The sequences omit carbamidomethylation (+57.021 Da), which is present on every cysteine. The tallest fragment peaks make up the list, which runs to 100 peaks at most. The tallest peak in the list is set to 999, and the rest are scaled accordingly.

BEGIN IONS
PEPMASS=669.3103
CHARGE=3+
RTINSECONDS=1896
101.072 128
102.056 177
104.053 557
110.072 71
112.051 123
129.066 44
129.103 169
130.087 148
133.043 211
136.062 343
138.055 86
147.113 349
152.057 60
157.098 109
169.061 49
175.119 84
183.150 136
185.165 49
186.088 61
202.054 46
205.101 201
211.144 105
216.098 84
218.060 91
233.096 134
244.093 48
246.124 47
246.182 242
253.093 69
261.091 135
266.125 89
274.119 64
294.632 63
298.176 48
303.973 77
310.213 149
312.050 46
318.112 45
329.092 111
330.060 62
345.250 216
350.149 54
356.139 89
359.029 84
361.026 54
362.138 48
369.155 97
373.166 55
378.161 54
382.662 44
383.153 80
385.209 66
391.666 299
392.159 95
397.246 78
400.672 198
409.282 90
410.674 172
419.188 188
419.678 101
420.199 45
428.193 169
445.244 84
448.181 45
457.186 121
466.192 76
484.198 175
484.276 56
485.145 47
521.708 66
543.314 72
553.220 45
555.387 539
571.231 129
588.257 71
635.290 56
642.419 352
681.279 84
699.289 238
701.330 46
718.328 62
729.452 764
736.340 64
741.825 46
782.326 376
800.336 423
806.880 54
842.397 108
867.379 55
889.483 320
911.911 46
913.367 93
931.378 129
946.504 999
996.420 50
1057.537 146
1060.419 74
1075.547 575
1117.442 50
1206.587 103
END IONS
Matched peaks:
y1 +K 147.113
y2 +V 246.182
y3 +V 345.250
y5 +PI 555.387
y6 +S 642.419
y7 +S 729.452
y8 +C 889.483
y8^2 445.244
y9 +G 946.504
y10 +E 1075.547
y11 +M 1206.587
b3 +AM[Oxidation]H 356.139
b4 +Q 484.198
b5 +S 571.231
b6 +Q 699.289
b6^2 350.149
b7 +T 800.336
b7^2 400.672
b8 +M 931.378
b8^2 466.192
b9 +E 1060.419
b10 +G 1117.442
y1-18 129.103
y1-17 130.087
y10-18 1057.537
b4-64 420.199
b5-18 553.220
b6-64 635.290
b6-18 681.279
b7-64 736.340
b7-18 782.326
b7-18^2 391.666
b7-17^2 392.159
b8-64 867.379
b8-18 913.367
b8-18^2 457.186
b9-64 996.420
b9-18^2 521.708
int(PI-28) 183.150
int(TM-28) 205.101
int(PI) 211.144
int(QS) 216.098
int(GC) 218.060
int(TM) 233.096
int(ME) 261.091
int(HQ) 266.125
int(SPI) 298.176
int(PIV) 310.213
int(MEG) 318.112
int(TME) 362.138
int(SSPI) 385.209
int(SPIV) 397.246
int(PIVV) 409.282
imm Q 101.072
imm E 102.056
imm M 104.053
imm H 110.072
imm C(cam) 133.043
What it could be: {"AM[Oxidation]HQSQTMEGCSSPIVVK": "secure, 99%"}
Modifications: oxidation on M2
Chemical formula: C81H136N24O29S3
Theoretical neutral mass: 2004.9067 Da
Bond coverage: 14 of 17
Order taken from the database: A1-H3, P14-I15

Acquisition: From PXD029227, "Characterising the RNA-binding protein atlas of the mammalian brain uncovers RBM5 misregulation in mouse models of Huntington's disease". Species sampled: Mus musculus. The sample: material: brain hemisphere dissociated cells; genotype: wild type (R6/2 littermate); treatment: UV cross-linked (254 nm); extract: oligo(dT) pull-down of RNA-bound peptides; method: Q Exactive HF, C18 nanoLC, DDA. The proteins had been digested by trypsin. The technique used to fragment the peptides was HCD.